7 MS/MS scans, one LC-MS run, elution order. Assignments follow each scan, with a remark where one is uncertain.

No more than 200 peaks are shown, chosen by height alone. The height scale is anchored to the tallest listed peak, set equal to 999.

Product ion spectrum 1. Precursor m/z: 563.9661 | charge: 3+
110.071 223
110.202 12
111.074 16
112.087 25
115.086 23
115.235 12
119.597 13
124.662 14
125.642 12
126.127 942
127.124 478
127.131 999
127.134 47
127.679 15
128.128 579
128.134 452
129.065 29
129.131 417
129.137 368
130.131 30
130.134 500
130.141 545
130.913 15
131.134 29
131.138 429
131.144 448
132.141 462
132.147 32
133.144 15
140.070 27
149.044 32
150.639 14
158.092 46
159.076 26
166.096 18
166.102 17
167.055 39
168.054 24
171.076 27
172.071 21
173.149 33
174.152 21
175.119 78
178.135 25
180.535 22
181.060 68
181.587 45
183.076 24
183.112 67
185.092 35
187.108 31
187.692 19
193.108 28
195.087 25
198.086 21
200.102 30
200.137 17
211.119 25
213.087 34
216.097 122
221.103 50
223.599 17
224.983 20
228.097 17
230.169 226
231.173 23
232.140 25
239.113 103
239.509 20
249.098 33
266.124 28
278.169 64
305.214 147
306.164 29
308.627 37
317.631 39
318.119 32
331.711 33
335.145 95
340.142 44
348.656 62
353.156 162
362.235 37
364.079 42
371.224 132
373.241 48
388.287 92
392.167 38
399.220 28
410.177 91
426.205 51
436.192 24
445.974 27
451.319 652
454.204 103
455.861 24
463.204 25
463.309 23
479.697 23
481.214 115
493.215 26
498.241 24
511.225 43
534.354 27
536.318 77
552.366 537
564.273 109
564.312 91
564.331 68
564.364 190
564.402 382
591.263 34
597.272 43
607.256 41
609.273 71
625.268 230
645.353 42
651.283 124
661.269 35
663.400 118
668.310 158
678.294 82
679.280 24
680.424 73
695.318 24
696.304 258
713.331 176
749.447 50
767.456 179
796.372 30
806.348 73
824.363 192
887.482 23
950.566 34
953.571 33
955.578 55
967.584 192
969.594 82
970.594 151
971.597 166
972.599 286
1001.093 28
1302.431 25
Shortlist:
- SQHTGNAQVSQTK(+304.21) - very high
Modifications: a TMTpro tag on K13
Intensity explained: 70%
Bonds covered: 11 of 12
Peak identities:
451.319: y1+
552.366: y2+
680.424: y3+
767.456: y4+
216.097: b2+
353.156: b3+
454.204: b4+
511.225: b5+
625.268: b6+
696.304: b7+
348.656: b7++
824.363: b8+
534.354: y2-H2O+
663.400: y3-NH3+
331.711: y3-H2O++
749.447: y4-H2O+
198.086: b2-H2O+
335.145: b3-H2O+
436.192: b4-H2O+
493.215: b5-H2O+
607.256: b6-H2O+
678.294: b7-H2O+
679.280: b7-NH3+
340.142: b7-NH3++
806.348: b8-H2O+
426.205: a4+
597.272: a6+
668.310: a7+
796.372: a8+
159.076: internal-TG
172.071: internal-GN
187.108: internal-VS
200.102: internal-AQ
211.119: internal-HT-CO
221.103: internal-HT-H2O
239.113: internal-HT
266.124: internal-QH
410.177: internal-HTGN
110.071: imm. H
305.214: tag ion
126.127: tag reporter
127.124: tag reporter
127.131: tag reporter
127.134: tag reporter
128.128: tag reporter
128.134: tag reporter
129.131: tag reporter
129.137: tag reporter
130.131: tag reporter
130.134: tag reporter
130.141: tag reporter
131.134: tag reporter
131.138: tag reporter
131.144: tag reporter
132.141: tag reporter
132.147: tag reporter
133.144: tag reporter
111.074: imm. H isotope

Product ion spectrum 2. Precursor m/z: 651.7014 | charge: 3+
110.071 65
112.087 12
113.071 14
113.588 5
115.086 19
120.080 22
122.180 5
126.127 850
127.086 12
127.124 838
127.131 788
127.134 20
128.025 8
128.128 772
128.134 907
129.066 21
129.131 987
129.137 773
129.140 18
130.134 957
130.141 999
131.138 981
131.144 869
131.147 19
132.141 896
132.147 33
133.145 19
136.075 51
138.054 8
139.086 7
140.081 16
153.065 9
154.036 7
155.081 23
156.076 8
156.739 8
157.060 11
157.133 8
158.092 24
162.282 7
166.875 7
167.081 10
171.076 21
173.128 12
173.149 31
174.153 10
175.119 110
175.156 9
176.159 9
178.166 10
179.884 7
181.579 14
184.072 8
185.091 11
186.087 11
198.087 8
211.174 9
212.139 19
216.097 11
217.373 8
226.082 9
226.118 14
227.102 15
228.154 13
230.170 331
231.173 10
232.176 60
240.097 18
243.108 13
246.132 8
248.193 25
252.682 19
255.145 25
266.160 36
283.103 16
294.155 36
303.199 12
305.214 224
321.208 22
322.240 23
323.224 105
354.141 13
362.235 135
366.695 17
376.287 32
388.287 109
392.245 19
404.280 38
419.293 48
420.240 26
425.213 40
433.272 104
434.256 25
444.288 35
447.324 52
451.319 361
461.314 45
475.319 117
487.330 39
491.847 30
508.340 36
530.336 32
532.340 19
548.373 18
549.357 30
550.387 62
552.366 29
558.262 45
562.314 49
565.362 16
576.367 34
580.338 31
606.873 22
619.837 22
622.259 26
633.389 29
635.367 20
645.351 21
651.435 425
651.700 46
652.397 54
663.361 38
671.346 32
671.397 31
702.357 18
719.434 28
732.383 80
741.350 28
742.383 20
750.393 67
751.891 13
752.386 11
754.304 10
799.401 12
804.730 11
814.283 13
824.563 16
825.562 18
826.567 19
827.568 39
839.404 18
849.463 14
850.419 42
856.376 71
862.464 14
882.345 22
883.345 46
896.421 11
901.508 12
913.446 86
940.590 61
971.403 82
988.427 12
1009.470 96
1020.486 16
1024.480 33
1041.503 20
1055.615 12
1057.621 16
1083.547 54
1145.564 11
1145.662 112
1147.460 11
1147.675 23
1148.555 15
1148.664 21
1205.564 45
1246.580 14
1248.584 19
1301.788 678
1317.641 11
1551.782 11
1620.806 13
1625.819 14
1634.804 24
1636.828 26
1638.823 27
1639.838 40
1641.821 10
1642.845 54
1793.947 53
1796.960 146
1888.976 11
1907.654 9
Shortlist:
- (+304.21)-RC(+47.98)EDDK(+304.21)VK(+304.21) - low
Peak identities:
451.319: y1+
550.387: y2+
491.847: y3++
549.357: y4++
606.873: y5++
671.397: y6++
461.314: b1+
741.350: b3+
856.376: b4+
971.403: b5+
702.357: b6++
751.891: b7++
651.700: precursor+++
112.087: imm. R-NH3
305.214: tag ion
126.127: tag reporter
127.124: tag reporter
127.131: tag reporter
127.134: tag reporter
128.128: tag reporter
128.134: tag reporter
129.131: tag reporter
129.137: tag reporter
129.140: tag reporter
130.134: tag reporter
130.141: tag reporter
131.138: tag reporter
131.144: tag reporter
131.147: tag reporter
132.141: tag reporter
132.147: tag reporter
133.145: tag reporter
752.386: b7++ isotope

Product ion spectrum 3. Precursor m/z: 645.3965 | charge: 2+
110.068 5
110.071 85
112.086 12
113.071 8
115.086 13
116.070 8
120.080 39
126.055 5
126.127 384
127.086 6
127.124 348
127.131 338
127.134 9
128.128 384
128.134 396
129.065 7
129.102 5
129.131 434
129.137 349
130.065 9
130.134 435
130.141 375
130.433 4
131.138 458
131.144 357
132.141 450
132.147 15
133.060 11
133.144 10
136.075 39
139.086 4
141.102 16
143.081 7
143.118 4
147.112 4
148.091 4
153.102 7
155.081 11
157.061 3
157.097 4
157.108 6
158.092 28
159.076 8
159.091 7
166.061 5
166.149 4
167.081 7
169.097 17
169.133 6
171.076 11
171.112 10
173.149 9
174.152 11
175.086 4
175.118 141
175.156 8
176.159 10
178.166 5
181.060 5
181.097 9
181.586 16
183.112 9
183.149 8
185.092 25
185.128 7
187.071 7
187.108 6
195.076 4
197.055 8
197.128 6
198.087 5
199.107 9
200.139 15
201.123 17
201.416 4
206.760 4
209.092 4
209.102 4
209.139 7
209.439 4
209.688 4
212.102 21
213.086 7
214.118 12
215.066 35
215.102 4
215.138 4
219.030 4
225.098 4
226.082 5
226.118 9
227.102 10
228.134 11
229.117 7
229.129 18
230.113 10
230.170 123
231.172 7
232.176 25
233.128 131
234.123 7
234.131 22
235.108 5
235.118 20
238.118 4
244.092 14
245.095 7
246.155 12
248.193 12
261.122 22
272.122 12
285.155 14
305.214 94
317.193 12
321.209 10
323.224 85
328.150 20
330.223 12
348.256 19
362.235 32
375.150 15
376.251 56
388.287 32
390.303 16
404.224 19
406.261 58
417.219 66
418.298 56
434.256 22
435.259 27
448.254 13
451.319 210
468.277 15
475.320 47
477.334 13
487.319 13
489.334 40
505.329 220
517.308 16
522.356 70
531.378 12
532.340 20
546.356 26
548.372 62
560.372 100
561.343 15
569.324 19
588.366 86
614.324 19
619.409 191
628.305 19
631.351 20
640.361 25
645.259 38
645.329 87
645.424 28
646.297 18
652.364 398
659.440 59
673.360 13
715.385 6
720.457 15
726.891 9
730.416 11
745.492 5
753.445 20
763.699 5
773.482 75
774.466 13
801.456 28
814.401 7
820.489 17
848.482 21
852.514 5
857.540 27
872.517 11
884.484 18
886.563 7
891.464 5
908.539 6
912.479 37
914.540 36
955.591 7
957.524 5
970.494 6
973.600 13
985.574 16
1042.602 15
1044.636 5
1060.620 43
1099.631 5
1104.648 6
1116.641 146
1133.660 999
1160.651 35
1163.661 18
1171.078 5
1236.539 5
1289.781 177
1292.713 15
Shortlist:
- (+304.21)-ALAVNISAAR - high
Modifications: a TMTpro tag on the N-terminus
Intensity explained: 54%
Bonds covered: 9 of 9
Peak identities:
175.118: y1+
246.155: y2+
317.193: y3+
404.224: y4+
517.308: y5+
631.351: y6+
730.416: y7+
801.456: y8+
914.540: y9+
376.251: b1+
489.334: b2+
560.372: b3+
659.440: b4+
773.482: b5+
886.563: b6+
973.600: b7+
1044.636: b8+
157.108: y1-H2O+
158.092: y1-NH3+
229.129: y2-NH3+
614.324: y6-NH3+
955.591: b7-H2O+
348.256: a1+
745.492: a5+
1289.781: precursor+
112.086: imm. R-NH3
305.214: tag ion
126.127: tag reporter
127.124: tag reporter
127.131: tag reporter
127.134: tag reporter
128.128: tag reporter
128.134: tag reporter
129.131: tag reporter
129.137: tag reporter
130.134: tag reporter
130.141: tag reporter
131.138: tag reporter
131.144: tag reporter
132.141: tag reporter
132.147: tag reporter
133.144: tag reporter

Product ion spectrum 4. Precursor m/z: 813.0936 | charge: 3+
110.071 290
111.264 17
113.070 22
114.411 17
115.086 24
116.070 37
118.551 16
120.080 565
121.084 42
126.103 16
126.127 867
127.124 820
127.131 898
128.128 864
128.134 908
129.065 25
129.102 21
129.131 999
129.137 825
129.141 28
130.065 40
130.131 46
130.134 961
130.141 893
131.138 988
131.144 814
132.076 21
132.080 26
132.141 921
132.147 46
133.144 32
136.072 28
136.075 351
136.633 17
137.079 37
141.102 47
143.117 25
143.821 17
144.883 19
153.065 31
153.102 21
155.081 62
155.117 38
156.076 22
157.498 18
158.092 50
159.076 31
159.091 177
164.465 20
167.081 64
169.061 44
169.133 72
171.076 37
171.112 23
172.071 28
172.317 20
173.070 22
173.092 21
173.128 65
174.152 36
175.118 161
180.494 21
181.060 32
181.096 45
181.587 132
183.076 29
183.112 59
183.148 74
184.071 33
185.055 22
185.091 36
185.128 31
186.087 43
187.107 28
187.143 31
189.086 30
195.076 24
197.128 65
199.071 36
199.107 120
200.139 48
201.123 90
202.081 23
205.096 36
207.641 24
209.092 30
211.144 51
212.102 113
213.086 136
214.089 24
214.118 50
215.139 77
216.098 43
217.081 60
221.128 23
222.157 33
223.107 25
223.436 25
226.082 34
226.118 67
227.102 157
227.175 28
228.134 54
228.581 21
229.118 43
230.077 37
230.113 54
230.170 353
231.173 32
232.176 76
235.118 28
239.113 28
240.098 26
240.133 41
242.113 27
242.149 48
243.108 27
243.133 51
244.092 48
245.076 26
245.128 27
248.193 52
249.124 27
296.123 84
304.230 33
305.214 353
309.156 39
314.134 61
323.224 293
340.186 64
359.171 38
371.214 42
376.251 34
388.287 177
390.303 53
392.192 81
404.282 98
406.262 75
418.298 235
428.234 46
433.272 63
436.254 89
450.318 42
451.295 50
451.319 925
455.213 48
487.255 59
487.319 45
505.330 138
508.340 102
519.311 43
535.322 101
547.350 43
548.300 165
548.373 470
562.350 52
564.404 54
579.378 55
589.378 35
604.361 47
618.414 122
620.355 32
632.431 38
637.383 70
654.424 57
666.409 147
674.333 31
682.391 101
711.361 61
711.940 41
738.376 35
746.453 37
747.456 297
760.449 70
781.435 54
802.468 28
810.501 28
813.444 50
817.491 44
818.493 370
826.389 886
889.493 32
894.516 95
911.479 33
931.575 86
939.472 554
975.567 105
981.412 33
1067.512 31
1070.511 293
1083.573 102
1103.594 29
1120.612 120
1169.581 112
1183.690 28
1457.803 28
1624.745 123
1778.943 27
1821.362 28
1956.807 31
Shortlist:
- (+304.21)-QDYDLMVFPELDSQK(+304.21) via the M+1 peak - very high
Modifications: a TMTpro tag on the N-terminus and a TMTpro tag on K15
Intensity explained: 62%
Bonds covered: 13 of 14
Peak identities:
451.319: y1+
579.378: y2+
666.409: y3+
781.435: y4+
894.516: y5+
1120.612: y7+
433.272: b1+
548.300: b2+
711.361: b3+
826.389: b4+
939.472: b5+
1070.511: b6+
1169.581: b7+
562.350: y2-NH3+
1103.594: y7-NH3+
911.479: a5+
340.186: internal-PEL
455.213: internal-PELD
487.255: internal-FPEL
120.080: imm. F
136.075: imm. Y
305.214: tag ion
126.127: tag reporter
127.124: tag reporter
127.131: tag reporter
128.128: tag reporter
128.134: tag reporter
129.131: tag reporter
129.137: tag reporter
129.141: tag reporter
130.131: tag reporter
130.134: tag reporter
130.141: tag reporter
131.138: tag reporter
131.144: tag reporter
132.141: tag reporter
132.147: tag reporter
133.144: tag reporter
121.084: imm. F isotope
137.079: imm. Y isotope

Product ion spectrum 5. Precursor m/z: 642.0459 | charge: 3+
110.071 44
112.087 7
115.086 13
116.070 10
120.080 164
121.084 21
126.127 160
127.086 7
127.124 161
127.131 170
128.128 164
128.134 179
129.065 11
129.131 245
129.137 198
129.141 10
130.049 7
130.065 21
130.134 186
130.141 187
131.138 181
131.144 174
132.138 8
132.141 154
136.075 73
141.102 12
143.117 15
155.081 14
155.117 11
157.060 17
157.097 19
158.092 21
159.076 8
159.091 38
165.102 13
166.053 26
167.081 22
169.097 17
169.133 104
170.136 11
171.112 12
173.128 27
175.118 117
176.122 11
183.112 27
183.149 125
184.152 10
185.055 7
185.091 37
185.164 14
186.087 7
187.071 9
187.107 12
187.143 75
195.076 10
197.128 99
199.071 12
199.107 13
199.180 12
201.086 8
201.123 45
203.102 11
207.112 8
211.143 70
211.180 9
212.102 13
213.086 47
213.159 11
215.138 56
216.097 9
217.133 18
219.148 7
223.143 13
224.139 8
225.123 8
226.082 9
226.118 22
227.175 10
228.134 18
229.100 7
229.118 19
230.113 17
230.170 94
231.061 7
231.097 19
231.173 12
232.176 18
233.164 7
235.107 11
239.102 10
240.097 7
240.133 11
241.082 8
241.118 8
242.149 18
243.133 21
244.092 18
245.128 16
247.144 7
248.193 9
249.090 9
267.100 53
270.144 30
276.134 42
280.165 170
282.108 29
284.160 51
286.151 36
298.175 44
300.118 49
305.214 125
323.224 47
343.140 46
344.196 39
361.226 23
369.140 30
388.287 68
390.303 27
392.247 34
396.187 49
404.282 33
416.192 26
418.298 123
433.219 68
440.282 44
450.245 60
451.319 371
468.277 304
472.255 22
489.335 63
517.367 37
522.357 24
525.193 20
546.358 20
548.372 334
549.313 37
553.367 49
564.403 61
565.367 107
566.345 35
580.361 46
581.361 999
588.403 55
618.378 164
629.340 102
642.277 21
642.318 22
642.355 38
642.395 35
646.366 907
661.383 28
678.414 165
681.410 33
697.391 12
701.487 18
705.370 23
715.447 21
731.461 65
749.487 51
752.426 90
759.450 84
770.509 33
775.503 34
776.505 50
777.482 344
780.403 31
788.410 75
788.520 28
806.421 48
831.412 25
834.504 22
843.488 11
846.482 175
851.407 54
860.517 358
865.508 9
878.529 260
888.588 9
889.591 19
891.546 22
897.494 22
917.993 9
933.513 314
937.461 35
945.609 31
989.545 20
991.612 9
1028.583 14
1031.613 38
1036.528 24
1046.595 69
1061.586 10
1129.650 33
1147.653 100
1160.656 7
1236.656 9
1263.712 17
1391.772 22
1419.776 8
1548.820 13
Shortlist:
- (+304.21)-YLPVTLSSIPVFQR - very high
Modifications: a TMTpro tag on the N-terminus
Intensity explained: 66%
Bonds covered: 12 of 13
Peak identities:
175.118: y1+
450.245: y3+
549.313: y4+
646.366: y5+
759.450: y6+
846.482: y7+
933.513: y8+
1046.595: y9+
1147.653: y10+
468.277: b1+
581.361: b2+
678.414: b3+
777.482: b4+
878.529: b5+
991.612: b6+
158.092: y1-NH3+
286.151: y2-NH3+
433.219: y3-NH3+
629.340: y5-NH3+
1028.583: y9-H2O+
860.517: b5-H2O+
440.282: a1+
553.367: a2+
749.487: a4+
169.133: internal-PV-CO
173.128: internal-VT-CO
183.112: internal-VT-H2O
183.149: internal-LP-CO
187.143: internal-TL-CO
197.128: internal-PV
201.123: internal-VT
211.143: internal-LP
215.138: internal-TL
219.148: internal-VF-CO
247.144: internal-VF
276.134: internal-FQ
280.165: internal-PVT-H2O
298.175: internal-PVT
344.196: internal-PVF
472.255: internal-PVFQ
112.087: imm. R-NH3
120.080: imm. F
136.075: imm. Y
305.214: tag ion
126.127: tag reporter
127.124: tag reporter
127.131: tag reporter
128.128: tag reporter
128.134: tag reporter
129.131: tag reporter
129.137: tag reporter
129.141: tag reporter
130.134: tag reporter
130.141: tag reporter
131.138: tag reporter
131.144: tag reporter
132.138: tag reporter
132.141: tag reporter
121.084: imm. F isotope
170.136: internal-PV-CO isotope
176.122: y1+ isotope
184.152: internal-LP-CO isotope

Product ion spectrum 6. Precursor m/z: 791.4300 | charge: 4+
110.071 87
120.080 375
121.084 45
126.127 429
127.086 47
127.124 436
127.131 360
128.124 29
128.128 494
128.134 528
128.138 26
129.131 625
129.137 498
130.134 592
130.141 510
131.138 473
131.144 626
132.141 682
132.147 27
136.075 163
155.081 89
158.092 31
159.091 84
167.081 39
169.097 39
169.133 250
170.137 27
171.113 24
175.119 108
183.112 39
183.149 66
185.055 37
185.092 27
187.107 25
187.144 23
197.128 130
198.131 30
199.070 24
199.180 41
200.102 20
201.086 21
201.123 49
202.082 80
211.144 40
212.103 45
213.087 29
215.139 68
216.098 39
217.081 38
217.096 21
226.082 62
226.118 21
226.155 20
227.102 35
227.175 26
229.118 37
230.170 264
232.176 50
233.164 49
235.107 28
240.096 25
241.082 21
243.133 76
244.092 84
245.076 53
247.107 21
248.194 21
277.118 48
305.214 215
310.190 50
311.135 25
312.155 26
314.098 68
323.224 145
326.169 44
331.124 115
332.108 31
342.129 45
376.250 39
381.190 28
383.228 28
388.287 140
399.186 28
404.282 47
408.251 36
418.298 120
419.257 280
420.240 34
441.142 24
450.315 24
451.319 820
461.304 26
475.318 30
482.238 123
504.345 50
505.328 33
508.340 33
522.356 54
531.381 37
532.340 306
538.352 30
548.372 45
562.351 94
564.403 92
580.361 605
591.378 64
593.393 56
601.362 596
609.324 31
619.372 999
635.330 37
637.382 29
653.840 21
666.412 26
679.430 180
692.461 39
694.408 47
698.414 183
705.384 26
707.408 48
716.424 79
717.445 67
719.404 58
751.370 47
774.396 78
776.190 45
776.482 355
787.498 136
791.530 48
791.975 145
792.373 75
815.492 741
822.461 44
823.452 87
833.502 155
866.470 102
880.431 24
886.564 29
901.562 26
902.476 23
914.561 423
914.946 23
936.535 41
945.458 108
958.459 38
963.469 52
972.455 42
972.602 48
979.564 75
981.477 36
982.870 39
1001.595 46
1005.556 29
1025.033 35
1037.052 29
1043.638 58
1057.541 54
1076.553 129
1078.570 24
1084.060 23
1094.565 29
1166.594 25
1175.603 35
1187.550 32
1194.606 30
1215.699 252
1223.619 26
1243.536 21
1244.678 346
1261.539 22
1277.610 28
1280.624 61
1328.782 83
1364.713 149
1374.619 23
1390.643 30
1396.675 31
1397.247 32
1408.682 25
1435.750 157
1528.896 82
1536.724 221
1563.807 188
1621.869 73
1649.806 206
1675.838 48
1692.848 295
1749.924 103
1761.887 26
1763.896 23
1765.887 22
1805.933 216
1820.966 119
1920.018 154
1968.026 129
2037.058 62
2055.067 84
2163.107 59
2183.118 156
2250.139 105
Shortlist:
- (+304.21)-NLSPVVSNELLEQAFSQFGPVEK(+304.21) plus a sodium ion in place of a proton (+21.982 Da), site not determined - high
Peak identities:
451.319: y1+
580.361: y2+
679.430: y3+
776.482: y4+
833.502: y5+
1692.848: y12+
1805.933: y13+
419.257: b1+
532.340: b2+
619.372: b3+
716.424: b4+
815.492: b5+
914.561: b6+
1001.595: b7+
1244.678: b9+
1621.869: b12+
1749.924: b13+
1820.966: b14+
1968.026: b15+
2055.067: b16+
2183.118: b17+
562.351: y2-H2O+
408.251: y5-H2O++
601.362: b3-H2O+
698.414: b4-H2O+
2037.058: b16-H2O+
504.345: a2+
591.378: a3+
787.498: a5+
886.564: a6+
127.086: internal-GP-CO
155.081: internal-GP
167.081: internal-SP-H2O
169.097: internal-VS-H2O
169.133: internal-PV-CO
183.112: internal-LS-H2O
185.092: internal-SP
187.107: internal-VS
197.128: internal-PV
199.180: internal-LL-CO
200.102: internal-QA
201.123: internal-LS
202.082: internal-SN
215.139: internal-EL-CO
216.098: internal-SQ
217.096: internal-FS-H2O
226.082: internal-NE-H2O
227.175: internal-LL
229.118: internal-VE
235.107: internal-FS
243.133: internal-EL
244.092: internal-NE
326.169: internal-PVE
331.124: internal-SNE
383.228: internal-SPVV
120.080: imm. F
305.214: tag ion
126.127: tag reporter
127.124: tag reporter
127.131: tag reporter
128.124: tag reporter
128.128: tag reporter
128.134: tag reporter
128.138: tag reporter
129.131: tag reporter
129.137: tag reporter
130.134: tag reporter
130.141: tag reporter
131.138: tag reporter
131.144: tag reporter
132.141: tag reporter
132.147: tag reporter
121.084: imm. F isotope
170.137: internal-PV-CO isotope
198.131: internal-PV isotope

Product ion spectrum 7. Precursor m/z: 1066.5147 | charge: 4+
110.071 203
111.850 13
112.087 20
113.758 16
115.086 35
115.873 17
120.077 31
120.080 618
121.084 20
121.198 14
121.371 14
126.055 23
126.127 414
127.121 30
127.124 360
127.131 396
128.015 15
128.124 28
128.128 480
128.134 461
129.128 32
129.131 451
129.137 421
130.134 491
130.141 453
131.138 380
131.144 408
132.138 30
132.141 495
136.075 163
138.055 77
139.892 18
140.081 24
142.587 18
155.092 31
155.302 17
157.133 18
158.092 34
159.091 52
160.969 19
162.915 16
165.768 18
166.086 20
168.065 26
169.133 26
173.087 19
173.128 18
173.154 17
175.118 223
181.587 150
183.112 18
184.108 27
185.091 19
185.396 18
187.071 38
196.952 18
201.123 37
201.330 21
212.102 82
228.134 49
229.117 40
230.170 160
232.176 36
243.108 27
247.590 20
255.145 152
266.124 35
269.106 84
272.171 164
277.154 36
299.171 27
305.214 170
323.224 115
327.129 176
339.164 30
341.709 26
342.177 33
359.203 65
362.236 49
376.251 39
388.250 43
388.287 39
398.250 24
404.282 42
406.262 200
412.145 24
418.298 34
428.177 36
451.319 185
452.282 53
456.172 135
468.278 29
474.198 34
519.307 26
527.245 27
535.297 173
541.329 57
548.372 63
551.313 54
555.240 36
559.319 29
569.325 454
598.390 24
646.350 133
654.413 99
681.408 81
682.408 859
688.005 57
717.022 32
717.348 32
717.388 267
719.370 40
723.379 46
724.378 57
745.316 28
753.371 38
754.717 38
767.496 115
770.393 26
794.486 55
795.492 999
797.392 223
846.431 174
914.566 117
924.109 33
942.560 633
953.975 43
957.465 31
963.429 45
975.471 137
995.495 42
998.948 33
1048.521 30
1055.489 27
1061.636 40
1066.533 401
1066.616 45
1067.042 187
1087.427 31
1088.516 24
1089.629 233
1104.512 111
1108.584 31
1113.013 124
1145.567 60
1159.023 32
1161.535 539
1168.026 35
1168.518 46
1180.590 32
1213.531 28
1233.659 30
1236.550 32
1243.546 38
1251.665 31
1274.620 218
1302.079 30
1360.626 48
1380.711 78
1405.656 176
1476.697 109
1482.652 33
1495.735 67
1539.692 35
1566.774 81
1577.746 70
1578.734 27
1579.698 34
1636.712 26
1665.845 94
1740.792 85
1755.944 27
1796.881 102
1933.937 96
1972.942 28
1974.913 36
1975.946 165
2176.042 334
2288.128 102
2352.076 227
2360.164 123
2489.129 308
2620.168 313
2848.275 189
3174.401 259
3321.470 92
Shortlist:
- (+304.21)-TYLLFFPNDEVMHQNLAYYTAMLGEEEASSISPR and a sodium ion in place of a proton (+21.982 Da), position not fixed by the fragments - high
Peak identities:
175.118: y1+
272.171: y2+
359.203: y3+
559.319: y5+
646.350: y6+
717.388: y7+
846.431: y8+
975.471: y9+
1104.512: y10+
1161.535: y11+
1274.620: y12+
1405.656: y13+
1476.697: y14+
1577.746: y15+
1740.792: y16+
1974.913: y18+
2848.275: y25+
3174.401: y28+
3321.470: y29+
406.262: b1+
569.325: b2+
682.408: b3+
795.492: b4+
942.560: b5+
1089.629: b6+
1566.774: b10+
1665.845: b11+
1796.881: b12+
1933.937: b13+
2176.042: b15+
1088.516: b15++
2360.164: b17+
1180.590: b17++
158.092: y1-NH3+
255.145: y2-NH3+
342.177: y3-NH3+
228.134: y4-NH3++
957.465: y9-H2O+
551.313: b2-H2O+
541.329: a2+
654.413: a3+
767.496: a4+
914.566: a5+
1061.636: a6+
173.128: internal-SI-CO
183.112: internal-SI-H2O
184.108: internal-PN-CO
185.091: internal-SP
187.071: internal-GE
201.123: internal-SI
212.102: internal-PN
243.108: internal-QN
266.124: internal-HQ
269.106: internal-MH
277.154: internal-YL
299.171: internal-NLA
327.129: internal-PND
428.177: internal-YYT
474.198: internal-FPND
110.071: imm. H
112.087: imm. R-NH3
120.080: imm. F
136.075: imm. Y
305.214: tag ion
126.127: tag reporter
127.121: tag reporter
127.124: tag reporter
127.131: tag reporter
128.124: tag reporter
128.128: tag reporter
128.134: tag reporter
129.128: tag reporter
129.131: tag reporter
129.137: tag reporter
130.134: tag reporter
130.141: tag reporter
131.138: tag reporter
131.144: tag reporter
132.138: tag reporter
132.141: tag reporter
121.084: imm. F isotope

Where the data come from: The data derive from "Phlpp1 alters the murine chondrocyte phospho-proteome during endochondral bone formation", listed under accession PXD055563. The sample was taken from Mus musculus. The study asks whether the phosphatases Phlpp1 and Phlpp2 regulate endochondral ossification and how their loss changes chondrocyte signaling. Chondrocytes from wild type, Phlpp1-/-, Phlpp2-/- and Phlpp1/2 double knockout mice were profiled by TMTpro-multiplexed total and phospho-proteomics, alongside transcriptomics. The sample: material: chondrocytes; extract: total protein (unenriched); fraction: 12. Cleaved with trypsin. Spectra from Orbitrap Fusion Lumos.